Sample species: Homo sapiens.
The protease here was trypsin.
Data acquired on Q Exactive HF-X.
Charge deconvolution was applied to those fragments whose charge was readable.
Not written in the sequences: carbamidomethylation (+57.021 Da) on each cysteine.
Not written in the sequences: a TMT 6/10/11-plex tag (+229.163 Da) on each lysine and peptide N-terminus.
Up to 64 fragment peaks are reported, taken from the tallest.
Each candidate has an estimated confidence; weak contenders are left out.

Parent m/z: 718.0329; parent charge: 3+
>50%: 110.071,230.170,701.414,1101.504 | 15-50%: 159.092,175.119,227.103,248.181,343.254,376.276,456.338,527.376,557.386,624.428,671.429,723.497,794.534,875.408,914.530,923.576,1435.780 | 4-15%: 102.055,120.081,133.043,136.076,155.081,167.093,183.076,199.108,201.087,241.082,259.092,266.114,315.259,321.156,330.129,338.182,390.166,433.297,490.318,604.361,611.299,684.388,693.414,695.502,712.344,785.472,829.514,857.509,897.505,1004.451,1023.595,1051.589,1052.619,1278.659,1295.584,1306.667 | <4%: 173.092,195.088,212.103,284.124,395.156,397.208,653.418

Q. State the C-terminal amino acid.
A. Arginine (R).

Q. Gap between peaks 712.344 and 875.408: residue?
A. A difference of 163.064 is observed; it matches tyrosine (Y), residue mass 163.063.

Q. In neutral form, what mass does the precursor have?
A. In daltons, 2151.077, from (m/z − 1.00728) × 3.

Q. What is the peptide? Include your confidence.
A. ILTNWGHPEYTCIYR (0.99)

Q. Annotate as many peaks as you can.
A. 110.071 is Imm-H; 1101.504 is y8; 230.170 is whole tag; 914.530 is b6; 671.429 is b4; 343.254 is b1; 456.338 is b2; 159.092 is Imm-W; 175.119 is y1; 875.408 is y6; 227.103 is internal-PE; 557.386 is b3; 1004.451 is y7; 102.055 is Imm-E; 315.259 is a1; 857.509 is b5; 136.076 is Imm-Y; 167.093 is internal-GH-CO; 199.108 is internal-PE-CO; 829.514 is a5; 1023.595 is a7; 712.344 is y5; 897.505 is b6-NH3; 390.166 is internal-PEY; 321.156 is y2-NH3; 133.043 is Imm-C(cam); 1051.589 is b7; 1295.584 is y10; 338.182 is y2; 611.299 is y4; 195.088 is internal-GH; 653.418 is b4-H2O

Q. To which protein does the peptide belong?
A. SUN domain-containing protein 2 (SUN2, Q9UH99), residues 694 to 708.

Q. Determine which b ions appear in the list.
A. b1, b2, b3, b4, b5, b6 and b7.